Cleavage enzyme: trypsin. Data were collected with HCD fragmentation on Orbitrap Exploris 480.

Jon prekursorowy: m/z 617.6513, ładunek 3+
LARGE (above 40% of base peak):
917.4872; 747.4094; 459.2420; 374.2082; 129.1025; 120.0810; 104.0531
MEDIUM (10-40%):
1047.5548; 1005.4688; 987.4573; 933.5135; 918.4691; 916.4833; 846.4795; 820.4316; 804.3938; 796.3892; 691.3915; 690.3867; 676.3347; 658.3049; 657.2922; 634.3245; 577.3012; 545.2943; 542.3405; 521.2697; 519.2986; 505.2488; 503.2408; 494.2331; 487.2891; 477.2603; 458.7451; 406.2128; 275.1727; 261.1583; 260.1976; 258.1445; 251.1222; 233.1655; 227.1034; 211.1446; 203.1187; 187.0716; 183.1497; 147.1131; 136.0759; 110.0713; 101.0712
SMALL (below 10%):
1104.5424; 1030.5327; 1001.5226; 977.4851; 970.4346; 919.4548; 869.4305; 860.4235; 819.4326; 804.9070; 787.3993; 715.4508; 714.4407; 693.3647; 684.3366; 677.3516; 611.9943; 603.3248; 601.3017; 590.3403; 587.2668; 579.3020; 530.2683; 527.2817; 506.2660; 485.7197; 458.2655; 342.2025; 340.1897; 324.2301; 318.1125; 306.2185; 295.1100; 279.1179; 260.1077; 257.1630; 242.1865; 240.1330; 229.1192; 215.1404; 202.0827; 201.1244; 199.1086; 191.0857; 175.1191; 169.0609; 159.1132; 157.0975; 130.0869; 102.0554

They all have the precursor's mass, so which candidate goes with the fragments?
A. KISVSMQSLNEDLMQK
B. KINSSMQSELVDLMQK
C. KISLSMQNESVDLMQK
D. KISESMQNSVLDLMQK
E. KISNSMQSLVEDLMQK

Answer: D (KISESMQNSVLDLMQK). How many b and y ions does each candidate match? 6 for A, 9 for B, 7 for C, 18 for D and 6 for E.

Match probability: 99%
Assignments: Q immonium (101.0712), E immonium (102.0554), M immonium (104.0531), y1-H2O (129.1025), y1-NH3 (130.0869), y1 (147.1131), int. IS (201.1244), int. NS (202.0827), int. LD (229.1192), b2 (242.1865), y2-H2O (257.1630), y2-NH3 (258.1445), int. MQ (260.1077), y2 (275.1727), int. LDL (342.2025), y6²⁺ (374.2082), y3 (406.2128), b4 (458.2655), y8-NH3²⁺ (458.7451), b9-H2O²⁺ (494.2331), b9²⁺ (503.2408), y4 (519.2986), b5-H2O (527.2817), b5 (545.2943), y10-H2O²⁺ (579.3020), y5 (634.3245), b6 (676.3347), y6 (747.4094), b7 (804.3938), y7 (846.4795), y8-NH3 (916.4833), y8 (933.5135), b9-H2O (987.4573), b9 (1005.4688), y9-NH3 (1030.5327), y9 (1047.5548), b10 (1104.5424)